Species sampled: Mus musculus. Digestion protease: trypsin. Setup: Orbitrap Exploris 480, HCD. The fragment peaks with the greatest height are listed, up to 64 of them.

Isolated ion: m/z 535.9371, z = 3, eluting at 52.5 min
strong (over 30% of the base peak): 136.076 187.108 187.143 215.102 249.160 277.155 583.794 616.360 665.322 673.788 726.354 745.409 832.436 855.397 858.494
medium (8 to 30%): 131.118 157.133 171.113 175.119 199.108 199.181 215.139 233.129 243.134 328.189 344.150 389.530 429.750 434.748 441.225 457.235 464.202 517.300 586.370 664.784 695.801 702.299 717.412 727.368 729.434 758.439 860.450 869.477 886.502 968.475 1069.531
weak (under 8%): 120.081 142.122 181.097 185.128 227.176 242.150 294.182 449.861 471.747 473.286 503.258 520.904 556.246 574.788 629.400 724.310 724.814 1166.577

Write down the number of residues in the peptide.
Its length is 13 residues.

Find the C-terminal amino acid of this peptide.
Arginine, R.

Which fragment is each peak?
y1 (175.119); y3 (441.225); y4 (556.246); y6 (726.354); y7 (855.397); y8 (968.475); y9 (1069.531); y10 (1166.577); y10 2+ (583.794); y10 3+ (389.530); y11 2+ (665.322); b2 (277.155); y10-H2O 2+ (574.788); a2 (249.160); imm. Y (136.076)

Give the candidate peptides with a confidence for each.
* YIYPTIEGLDHER (firm, 99%)
Likely interfering peptide: DVLEVGELAK (2+), giving b2 (215.102); b3 (328.189); y5 (517.300); y7 (745.409); y8 (858.494)